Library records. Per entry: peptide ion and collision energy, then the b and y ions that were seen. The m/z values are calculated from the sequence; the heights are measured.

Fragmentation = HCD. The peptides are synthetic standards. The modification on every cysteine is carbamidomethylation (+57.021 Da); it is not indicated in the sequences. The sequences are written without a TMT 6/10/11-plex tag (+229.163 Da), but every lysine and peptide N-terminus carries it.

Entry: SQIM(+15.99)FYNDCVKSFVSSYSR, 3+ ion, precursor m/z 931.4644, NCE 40
175.119/52 (y1)
262.151/8 (y2)
317.202/55 (b1)
425.214/8 (y3)
445.261/100 (b2)
512.246/12 (y4)
558.345/62 (b3)
599.278/29 (y5)
645.356/8 (y9++)
694.890/9 (y10++)
698.347/17 (y6)
705.380/13 (b4)
774.906/49 (y11++)
832.419/8 (y12++)
845.415/21 (y7)
852.449/11 (b5)
889.441/8 (y13++)
932.447/32 (y8)
970.972/9 (y14++)
1044.507/13 (y15++)
1289.705/14 (y9)
1548.804/7 (y11)
1777.874/5 (y13)

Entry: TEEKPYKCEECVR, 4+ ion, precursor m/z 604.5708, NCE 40
175.119/100 (y1)
274.187/11 (y2)
331.218/17 (b1)
434.218/29 (y3)
460.260/28 (b2)
473.784/58 (b4++)
490.574/3 (y9+++)
521.983/29 (b7+++)
522.310/24 (b5++)
563.261/28 (y4)
575.327/13 (b8+++)
589.303/30 (b3)
603.842/16 (b6++)
609.660/27 (y10+++)
618.341/38 (b9+++)
652.674/22 (y11+++)
661.355/49 (b10+++)
686.831/8 (y8++)
692.303/13 (y5)
695.688/17 (y12+++)
714.699/29 (b11+++)
735.358/59 (y9++)
747.721/51 (b12+++)
852.334/28 (y6)
913.987/14 (y10++)
946.561/3 (b4)
978.508/6 (y11++)
1043.029/31 (y12++)
1209.592/4 (y7)
1469.708/12 (y9)

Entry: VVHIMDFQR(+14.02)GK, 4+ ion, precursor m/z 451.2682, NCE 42
283.187/11 (b3++)
302.211/1 (y3++)
329.239/76 (b1)
339.729/2 (b4++)
366.240/1 (y4++)
376.276/6 (y1)
428.307/100 (b2)
433.297/28 (y2)
439.774/25 (y5++)
462.762/3 (b6++)
497.288/11 (y6++)
562.808/23 (y7++)
565.366/25 (b3)
619.350/9 (y8++)

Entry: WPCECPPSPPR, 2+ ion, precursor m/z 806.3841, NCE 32
175.119/11 (y1)
369.224/15 (y3)
416.250/100 (b1)
456.257/2 (y4)
553.309/2 (y5)
598.763/12 (y10++)
650.362/27 (y6)
673.333/2 (b3)
802.376/12 (b4)
810.393/17 (y7)
939.435/4 (y8)
962.406/18 (b5)
1099.466/5 (y9)
1196.519/95 (y10)
1243.544/8 (b8)

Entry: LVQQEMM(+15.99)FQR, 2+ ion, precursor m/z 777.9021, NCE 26
175.119/60 (y1)
303.178/7 (y2)
343.254/100 (b1)
442.323/77 (b2)
450.246/11 (y3)
570.381/33 (b3)
698.440/27 (b4)
728.322/28 (y5)
827.482/70 (b5)
857.364/15 (y6)
958.523/33 (b6)
985.423/25 (y7)
1105.558/29 (b7)
1113.482/44 (y8)
1212.550/55 (y9)
1252.627/9 (b8)
1380.685/20 (b9)

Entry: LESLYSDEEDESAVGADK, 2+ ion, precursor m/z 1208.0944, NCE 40
343.254/44 (b1)
376.276/100 (y1)
472.297/69 (b2)
491.303/19 (y2)
559.329/76 (b3)
562.340/13 (y3)
619.361/54 (y4)
672.413/53 (b4)
718.430/20 (y5)
789.467/14 (y6)
835.476/33 (b5)
876.499/11 (y7)
922.508/13 (b6)
1005.541/13 (y8)
1037.535/41 (b7)
1120.568/7 (y9)
1166.578/10 (b8)
1249.611/5 (y10)
1295.620/7 (b9)
1378.654/3 (y11)
1410.647/18 (b10)
1493.680/3 (y12)
1539.690/7 (b11)
1580.713/7 (y13)
1626.722/5 (b12)
1697.759/4 (b13)
1743.776/3 (y14)
1796.828/4 (b14)

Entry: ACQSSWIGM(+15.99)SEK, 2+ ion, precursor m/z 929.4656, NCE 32
301.207/52 (b1)
376.276/100 (y1)
461.238/35 (b2)
505.318/35 (y2)
589.297/45 (b3)
592.350/48 (y3)
676.329/40 (b4)
739.386/6 (y4)
763.361/55 (b5)
796.407/40 (y5)
909.491/18 (y6)
949.440/77 (b6)
1062.524/89 (b7)
1095.571/10 (y7)
1119.545/33 (b8)
1182.603/8 (y8)
1266.581/7 (b9)
1269.635/8 (y9)
1353.613/5 (b10)
1397.693/5 (y10)
1482.656/10 (b11)
1557.724/8 (y11)

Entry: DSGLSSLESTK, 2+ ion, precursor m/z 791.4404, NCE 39
345.197/100 (b1)
376.276/77 (y1)
432.229/37 (b2)
477.323/37 (y2)
489.251/66 (b3)
564.355/70 (y3)
602.335/47 (b4)
689.367/37 (b5)
693.398/32 (y4)
776.399/42 (b6)
806.482/14 (y5)
889.483/19 (b7)
893.514/16 (y6)
980.546/20 (y7)
1018.525/30 (b8)
1093.630/4 (y8)
1105.557/9 (b9)
1150.652/7 (y9)
1206.605/4 (b10)
1237.684/12 (y10)

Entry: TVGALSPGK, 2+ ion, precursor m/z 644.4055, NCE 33
331.218/27 (b1)
376.276/13 (y1)
430.286/19 (b2)
433.297/4 (y2)
487.308/10 (b3)
530.350/100 (y3)
558.345/26 (b4)
617.382/27 (y4)
671.429/31 (b5)
730.466/19 (y5)
758.461/59 (b6)
801.503/6 (y6)
858.525/24 (y7)
912.535/3 (b8)
957.593/12 (y8)

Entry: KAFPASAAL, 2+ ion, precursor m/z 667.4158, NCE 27
132.102/1 (y1)
203.139/4 (y2)
451.797/1 (b4++)
487.315/10 (b5++)
529.298/7 (y6)
530.831/20 (b6++)
566.350/56 (b7++)
587.428/2 (b1)
601.869/100 (b8++)
676.366/2 (y7)
805.534/8 (b3)
973.624/2 (b5)
1060.656/1 (b6)
1131.693/1 (b7)

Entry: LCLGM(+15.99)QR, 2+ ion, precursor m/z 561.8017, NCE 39
175.119/100 (y1)
303.178/33 (y2)
343.254/60 (b1)
503.285/73 (b2)
616.369/33 (b3)
673.390/80 (b4)
820.426/7 (b5)

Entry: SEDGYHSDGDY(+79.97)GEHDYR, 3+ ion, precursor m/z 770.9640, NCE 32
175.119/11 (y1)
338.182/100 (y2)
453.209/7 (y3)
459.711/29 (b6++)
503.227/17 (b7++)
560.741/39 (b8++)
561.272/28 (b3)
590.268/10 (y4)
596.209/9 (y9++)
618.293/8 (b4)
646.765/24 (b10++)
697.238/10 (y11++)
765.768/7 (y12++)
776.332/9 (y6)
781.357/49 (b5)
861.312/15 (b13++)
875.810/7 (y14++)
918.415/7 (b6)
987.355/47 (b15++)
1019.362/9 (y7)
1120.474/7 (b8)
1191.410/19 (y9)
1306.437/10 (y10)
1393.469/15 (y11)

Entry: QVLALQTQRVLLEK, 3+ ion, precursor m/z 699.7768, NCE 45
358.229/100 (b1)
376.276/45 (y1)
457.297/64 (b2)
493.832/2 (y6++)
505.318/32 (y2)
557.861/2 (y7++)
570.381/60 (b3)
608.385/3 (y8++)
618.402/29 (y3)
634.388/8 (b9++)
641.418/87 (b4)
672.414/2 (y9++)
683.922/2 (b10++)
728.956/2 (y10++)
731.486/25 (y4)
740.464/3 (b11++)
754.502/31 (b5)
764.475/3 (y11++)
797.006/1 (b12++)
821.017/4 (y12++)
830.555/14 (y5)
861.527/2 (b13++)
870.551/8 (y13++)
882.561/15 (b6)
983.609/4 (b7)
1111.667/3 (b8)
1114.715/1 (y7)
1215.762/2 (y8)
1267.768/1 (b9)
1343.821/2 (y9)
1456.905/2 (y10)
1527.942/3 (y11)
1641.026/1 (y12)
1740.094/2 (y13)

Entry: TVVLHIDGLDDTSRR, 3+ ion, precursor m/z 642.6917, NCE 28
175.119/55 (y1)
209.630/2 (y3++)
260.154/39 (y4++)
317.667/34 (y5++)
331.218/12 (b1)
375.180/4 (y6++)
390.252/54 (b5++)
418.252/2 (y3)
430.286/18 (b2)
446.795/4 (b6++)
460.233/100 (y8++)
504.308/22 (b7++)
517.747/3 (y9++)
519.300/14 (y4)
529.355/51 (b3)
532.819/12 (b8++)
574.289/9 (y10++)
589.361/3 (b9++)
634.327/15 (y5)
646.874/7 (b10++)
704.388/11 (b11++)
748.894/3 (y13++)
779.498/20 (b5)
798.428/7 (y14++)
876.478/24 (b14++)
892.582/5 (b6)
919.459/10 (y8)
1007.609/39 (b7)
1147.570/4 (y10)
1292.741/9 (b10)
1407.768/5 (b11)